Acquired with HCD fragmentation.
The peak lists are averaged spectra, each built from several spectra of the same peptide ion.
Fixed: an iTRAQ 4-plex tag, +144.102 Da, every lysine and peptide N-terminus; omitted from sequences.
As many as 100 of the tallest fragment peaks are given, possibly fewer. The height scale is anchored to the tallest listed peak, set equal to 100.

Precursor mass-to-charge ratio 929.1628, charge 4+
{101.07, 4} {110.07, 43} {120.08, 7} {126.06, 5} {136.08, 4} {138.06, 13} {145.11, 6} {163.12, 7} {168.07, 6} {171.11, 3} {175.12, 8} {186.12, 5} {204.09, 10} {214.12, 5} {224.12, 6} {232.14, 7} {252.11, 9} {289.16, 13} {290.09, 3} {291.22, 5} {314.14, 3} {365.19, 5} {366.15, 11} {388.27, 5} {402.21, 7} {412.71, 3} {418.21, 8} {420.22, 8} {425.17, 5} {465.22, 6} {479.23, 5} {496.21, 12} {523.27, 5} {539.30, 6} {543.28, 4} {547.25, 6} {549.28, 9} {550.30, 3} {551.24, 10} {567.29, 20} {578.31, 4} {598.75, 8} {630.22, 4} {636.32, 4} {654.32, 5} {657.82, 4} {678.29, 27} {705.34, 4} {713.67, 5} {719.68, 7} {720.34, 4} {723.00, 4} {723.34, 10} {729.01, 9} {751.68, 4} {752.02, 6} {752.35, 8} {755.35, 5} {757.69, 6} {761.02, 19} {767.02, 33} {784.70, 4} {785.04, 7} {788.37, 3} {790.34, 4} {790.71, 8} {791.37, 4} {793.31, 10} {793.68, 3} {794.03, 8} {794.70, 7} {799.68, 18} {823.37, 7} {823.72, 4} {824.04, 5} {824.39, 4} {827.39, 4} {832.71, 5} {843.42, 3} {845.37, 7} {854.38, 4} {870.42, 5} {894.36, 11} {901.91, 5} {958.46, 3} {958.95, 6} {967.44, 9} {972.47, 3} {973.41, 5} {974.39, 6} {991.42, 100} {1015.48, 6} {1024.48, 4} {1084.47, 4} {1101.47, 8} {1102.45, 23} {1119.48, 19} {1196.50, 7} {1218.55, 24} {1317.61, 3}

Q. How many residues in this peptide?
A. The peptide is 31 residues long.

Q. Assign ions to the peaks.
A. 101.07 imm(Q); 110.07 imm(H); 120.08 imm(F); 145.11 cleaved tag; 171.11 IG internal; 175.12 y1; 186.12 NV-CO internal; 214.12 NV internal; 224.12 NH-CO internal; 232.14 b1; 252.11 NH internal; 289.16 y2; 314.14 PTD internal; 365.19 NHL internal; 366.15 GGHN internal; 402.21 b3-H2O; 418.21 y3; 420.22 b3; 496.21 y8++; 539.30 a4; 547.25 y4; 549.28 b4-H2O; 551.24 y9-H2O++; 567.29 b4; 636.32 b5-H2O; 654.32 b5; 678.29 y5; 723.34 b6-H3PO4; 793.31 y6; 799.68 b20+++; 832.71 b21+++; 854.38 b14-H3PO4++; 870.42 b7-H3PO4; 894.36 y7; 973.41 y8-H2O; 974.39 y8-NH3; 991.42 y8; 1024.48 b18-H3PO4++; 1101.47 y9-H2O; 1102.45 y9-NH3; 1119.48 y9; 1218.55 y10; 1317.61 y11

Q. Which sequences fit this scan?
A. SSTFSS[+79.9663]FDNDIENHLIGGHNVVQPTDMEENR
Confidence: 0.90
Could also be: SSTFS[+79.9663]SFDNDIENHLIGGHNVVQPTDMEENR 0.05
Same sequence; the site is what is uncertain.